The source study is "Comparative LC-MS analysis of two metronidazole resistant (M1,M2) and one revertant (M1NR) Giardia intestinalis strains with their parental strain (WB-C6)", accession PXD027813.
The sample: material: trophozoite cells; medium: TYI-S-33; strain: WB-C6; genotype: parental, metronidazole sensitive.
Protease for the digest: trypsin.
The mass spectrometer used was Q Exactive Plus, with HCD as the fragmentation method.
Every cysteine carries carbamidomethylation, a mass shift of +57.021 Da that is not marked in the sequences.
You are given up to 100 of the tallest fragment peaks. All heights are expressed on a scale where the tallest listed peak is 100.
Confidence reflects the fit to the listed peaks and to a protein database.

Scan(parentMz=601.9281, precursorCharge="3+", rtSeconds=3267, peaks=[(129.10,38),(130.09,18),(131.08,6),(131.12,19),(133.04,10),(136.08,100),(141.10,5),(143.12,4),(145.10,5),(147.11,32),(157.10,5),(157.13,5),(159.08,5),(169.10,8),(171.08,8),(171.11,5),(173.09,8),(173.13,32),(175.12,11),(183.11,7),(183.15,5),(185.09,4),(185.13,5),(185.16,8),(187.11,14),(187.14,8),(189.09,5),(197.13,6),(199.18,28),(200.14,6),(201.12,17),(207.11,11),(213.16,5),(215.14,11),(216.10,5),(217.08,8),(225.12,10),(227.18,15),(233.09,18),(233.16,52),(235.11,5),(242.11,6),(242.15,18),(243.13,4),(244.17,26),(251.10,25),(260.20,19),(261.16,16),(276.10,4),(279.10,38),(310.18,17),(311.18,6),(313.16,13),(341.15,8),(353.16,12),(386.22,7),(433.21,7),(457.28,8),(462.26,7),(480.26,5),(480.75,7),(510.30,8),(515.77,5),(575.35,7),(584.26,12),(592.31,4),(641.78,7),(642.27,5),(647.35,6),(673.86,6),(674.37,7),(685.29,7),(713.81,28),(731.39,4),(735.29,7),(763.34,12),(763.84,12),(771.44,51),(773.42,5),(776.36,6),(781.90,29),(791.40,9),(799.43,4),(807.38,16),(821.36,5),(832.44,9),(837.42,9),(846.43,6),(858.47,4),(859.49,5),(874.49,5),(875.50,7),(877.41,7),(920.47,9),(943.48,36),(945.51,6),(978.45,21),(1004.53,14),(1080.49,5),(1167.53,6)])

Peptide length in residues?
15 residues.

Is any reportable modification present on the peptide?
No reportable modification.

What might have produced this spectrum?
YDVGSDSCICHSLYK
Estimated probability: 0.99

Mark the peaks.
- y1-H2O, 129.10
- y1-NH3, 130.09
- imm C(cam), 133.04
- imm Y, 136.08
- y1, 147.11
- a2, 251.10
- b2, 279.10
- y2, 310.18
- y4, 510.30
- y9++, 584.26
- y10++, 641.78
- y5, 647.35
- y11++, 685.29
- y12++, 713.81
- y13++, 763.34
- y13++ isotope, 763.84
- y6, 807.38
- y7, 920.47
- y8, 1080.49
- y9, 1167.53

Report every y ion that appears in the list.
y1, y2, y4, y5, y6, y7, y8, y9, y10, y11, y12 and y13.

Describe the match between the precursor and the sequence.
Calculation gives m/z 601.9274, hence an error of +1.2 ppm.